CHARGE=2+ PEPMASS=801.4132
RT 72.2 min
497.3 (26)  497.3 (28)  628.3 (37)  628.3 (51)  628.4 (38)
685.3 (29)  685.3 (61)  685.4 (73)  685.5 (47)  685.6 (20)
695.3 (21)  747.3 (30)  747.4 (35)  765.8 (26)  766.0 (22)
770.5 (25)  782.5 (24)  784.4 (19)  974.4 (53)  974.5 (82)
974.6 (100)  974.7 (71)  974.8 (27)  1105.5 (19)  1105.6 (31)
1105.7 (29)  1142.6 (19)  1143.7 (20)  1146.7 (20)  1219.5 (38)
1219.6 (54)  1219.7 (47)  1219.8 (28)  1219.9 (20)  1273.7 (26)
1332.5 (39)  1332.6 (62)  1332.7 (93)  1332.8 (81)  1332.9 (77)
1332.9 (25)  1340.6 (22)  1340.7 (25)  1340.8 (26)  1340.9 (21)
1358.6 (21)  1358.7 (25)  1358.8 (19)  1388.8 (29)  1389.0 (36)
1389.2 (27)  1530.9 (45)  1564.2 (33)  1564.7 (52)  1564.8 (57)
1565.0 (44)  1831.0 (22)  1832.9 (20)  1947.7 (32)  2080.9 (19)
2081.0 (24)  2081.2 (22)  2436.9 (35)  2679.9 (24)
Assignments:
747.4: y(7)
974.6: y(10)
1105.6: y(11)
1219.6: y(12)
1332.7: y(13)
497.3: b(4)
628.3: b(5)
685.4: b(6)
1142.6: b(11)
1358.7: b(13)
1340.8: b(13)-H2O
770.5: a(7)
Candidate: (+57.02)-IVINMGIGDATTDPK [doubtful]
Observed mass: 1600.812 Da

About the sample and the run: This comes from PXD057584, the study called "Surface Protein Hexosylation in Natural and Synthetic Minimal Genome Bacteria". Organisms in this study: Mycoplasmoides genitalium G37 and Mycoplasma mycoides subsp. capri str. GM12. Stationary-phase cells grown in SP4 with maltose, PBS-washed, osmotically lysed, membranes pelleted at 36,000 x g; Rapigest, reduction/alkylation, trypsin/Lys-C digest, C18 cleanup; nanoLC C18 on Orbitrap Velos Pro, top-18 CID DDA. Conditions of this sample: strain: JCVI-Syn3A; material: membrane-enriched cell fraction; genotype: synthetic minimal genome; medium: SP4 medium with 3 mg/mL maltose; time: stationary phase; extract: trypsin/Lys-C digest, C18 cleanup. enzyme=trypsin. Run on LTQ Orbitrap Velos Pro. Fragment masses are of low resolution, good to about 0.5 m/z.